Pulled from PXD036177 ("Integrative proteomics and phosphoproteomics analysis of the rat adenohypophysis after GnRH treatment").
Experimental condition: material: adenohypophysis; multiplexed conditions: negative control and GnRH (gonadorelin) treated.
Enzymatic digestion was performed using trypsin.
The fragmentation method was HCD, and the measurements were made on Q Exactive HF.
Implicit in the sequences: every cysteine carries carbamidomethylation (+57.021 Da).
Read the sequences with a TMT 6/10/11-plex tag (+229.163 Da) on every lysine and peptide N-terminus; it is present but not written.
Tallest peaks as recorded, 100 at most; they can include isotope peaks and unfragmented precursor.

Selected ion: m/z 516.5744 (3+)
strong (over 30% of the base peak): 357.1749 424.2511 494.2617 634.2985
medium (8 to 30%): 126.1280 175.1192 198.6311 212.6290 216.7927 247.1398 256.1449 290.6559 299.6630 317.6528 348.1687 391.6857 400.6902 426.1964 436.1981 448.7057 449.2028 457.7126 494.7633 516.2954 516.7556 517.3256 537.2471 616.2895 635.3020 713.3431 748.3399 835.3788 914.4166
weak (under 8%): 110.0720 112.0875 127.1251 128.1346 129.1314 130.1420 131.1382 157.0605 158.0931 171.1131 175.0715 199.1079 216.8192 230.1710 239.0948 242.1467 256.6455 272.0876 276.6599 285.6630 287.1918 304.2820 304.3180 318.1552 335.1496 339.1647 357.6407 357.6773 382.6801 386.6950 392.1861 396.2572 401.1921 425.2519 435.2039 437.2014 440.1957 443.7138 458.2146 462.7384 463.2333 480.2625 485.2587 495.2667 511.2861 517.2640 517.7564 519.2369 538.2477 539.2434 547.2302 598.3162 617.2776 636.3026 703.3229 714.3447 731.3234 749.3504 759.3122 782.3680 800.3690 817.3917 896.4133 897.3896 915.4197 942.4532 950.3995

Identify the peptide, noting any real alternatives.
GHSSDSNPTTCR (near certain)

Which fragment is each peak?
110.07 imm(H) | 112.09 imm(R-17) | 126.13 tag reporter | 127.13 tag reporter | 128.13 tag reporter | 129.13 tag reporter | 130.14 tag reporter | 131.14 tag reporter | 157.06 internal-SS-18 | 158.09 y1-17 | 171.11 internal-PT-28 | 175.07 internal-SS | 175.12 y1 | 199.11 internal-PT | 212.63 b2^2 | 230.17 whole tag | 247.14 b3-18^2 | 256.14 b3^2 | 256.65 b3^2 M+1 | 287.19 b1 | 290.66 b4-18^2 | 299.66 b4^2 | 317.65 y5^2 | 318.16 y5^2 M+1 | 335.15 y2 | 348.17 b5-18^2 | 357.17 b5^2 | 357.68 b5^2 M+1 | 391.69 b6-18^2 | 392.19 b6-18^2 M+1 | 396.26 a2 | 400.69 b6^2 | 401.19 b6^2 M+1 | 424.25 b2 | 425.25 b2 M+1 | 436.20 y3 | 437.20 y3 M+1 | 448.71 b7-18^2 | 457.71 b7^2 | 458.21 b7^2 M+1 | 511.29 b3 | 519.24 y4-18 | 537.25 y4 | 538.25 y4 M+1 | 598.32 b4 | 616.29 y5-18 | 617.28 y5-17 | 634.30 y5 | 635.30 y5 M+1 | 636.30 y5 M+2 | 713.34 b5 | 714.34 b5 M+1 | 748.34 y6 | 782.37 b6-18 | 800.37 b6 | 835.38 y7 | 896.41 b7-18 | 897.39 b7-17 | 914.42 b7 | 915.42 b7 M+1 | 950.40 y8

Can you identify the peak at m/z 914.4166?
m/z 914.4166 is b7: the first 7 residues (GHSSDSN), charge 1+.